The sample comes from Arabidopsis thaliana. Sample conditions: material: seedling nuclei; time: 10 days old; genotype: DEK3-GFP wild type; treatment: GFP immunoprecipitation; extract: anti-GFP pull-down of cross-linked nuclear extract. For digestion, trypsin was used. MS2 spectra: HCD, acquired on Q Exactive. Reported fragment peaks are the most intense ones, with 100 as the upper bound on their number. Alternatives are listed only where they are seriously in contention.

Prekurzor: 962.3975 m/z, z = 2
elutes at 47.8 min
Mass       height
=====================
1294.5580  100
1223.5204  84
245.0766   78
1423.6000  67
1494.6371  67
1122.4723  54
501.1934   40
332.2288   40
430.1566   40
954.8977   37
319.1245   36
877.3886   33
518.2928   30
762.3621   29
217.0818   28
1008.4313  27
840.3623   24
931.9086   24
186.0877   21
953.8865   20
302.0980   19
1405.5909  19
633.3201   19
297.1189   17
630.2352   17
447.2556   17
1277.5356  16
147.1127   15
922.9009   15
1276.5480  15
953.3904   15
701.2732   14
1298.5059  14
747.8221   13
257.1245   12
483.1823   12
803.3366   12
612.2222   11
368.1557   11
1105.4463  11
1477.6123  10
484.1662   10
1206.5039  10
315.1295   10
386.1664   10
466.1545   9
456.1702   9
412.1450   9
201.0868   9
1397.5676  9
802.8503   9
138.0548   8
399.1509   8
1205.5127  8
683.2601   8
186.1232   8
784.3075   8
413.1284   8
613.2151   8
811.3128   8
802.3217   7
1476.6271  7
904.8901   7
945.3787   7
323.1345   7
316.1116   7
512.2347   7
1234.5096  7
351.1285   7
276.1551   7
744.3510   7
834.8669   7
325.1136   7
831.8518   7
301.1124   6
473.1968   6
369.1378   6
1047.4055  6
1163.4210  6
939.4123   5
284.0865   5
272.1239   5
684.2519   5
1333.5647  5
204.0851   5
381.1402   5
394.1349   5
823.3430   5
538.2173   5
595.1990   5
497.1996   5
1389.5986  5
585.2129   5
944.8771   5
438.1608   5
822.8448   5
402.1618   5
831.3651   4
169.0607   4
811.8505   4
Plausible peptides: {"DEGQAEATNMDEDADGKK": "99%"}
Backbone bonds with an ion: 16 of 17
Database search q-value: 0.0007
Measured neutral mass: 1922.780 Da
Residues whose order the peaks leave open: G16-K17
Explained peaks: 1294.5580 = y12; 1223.5204 = y11; 245.0766 = b2; 1423.6000 = y13; 1494.6371 = y14; 1122.4723 = y10; 501.1934 = b5; 332.2288 = y3; 430.1566 = b4; 877.3886 = y8; 518.2928 = y5; 762.3621 = y7; 217.0818 = a2; 1008.4313 = y9; 840.3623 = y16++; 186.0877 = internal GQ; 953.8865 = p-NH3++; 302.0980 = b3; 1405.5909 = y13-H2O; 633.3201 = y6; 297.1189 = internal EGQ-H2O; 630.2352 = b6; 447.2556 = y4; 1277.5356 = y12-NH3; 147.1127 = y1; 1276.5480 = y12-H2O; 953.3904 = p-H2O++; 701.2732 = b7; 747.8221 = y14++; 257.1245 = internal GQA; 483.1823 = b5-H2O; 803.3366 = y15-NH3++; 612.2222 = b6-H2O; 1105.4463 = y10-NH3; 1477.6123 = y14-NH3; 484.1662 = b5-NH3; 1206.5039 = y11-NH3; 315.1295 = internal EGQ; 386.1664 = internal EGQA; 412.1450 = b4-H2O; 201.0868 = internal AE; 802.8503 = y15-H2O++; 1205.5127 = y11-H2O; 683.2601 = b7-H2O; 186.1232 = internal GK; 784.3075 = b8-H2O; 413.1284 = b4-NH3; 613.2151 = b6-NH3; 802.3217 = b8; 1476.6271 = y14-H2O; 904.8901 = y17++; 316.1116 = internal EDA; 744.3510 = y7-H2O; 831.8518 = y16-NH3++; 473.1968 = a5; 1047.4055 = b10; 284.0865 = b3-H2O; 272.1239 = internal AEA; 684.2519 = b7-NH3; 402.1618 = a4; 811.8505 = y15++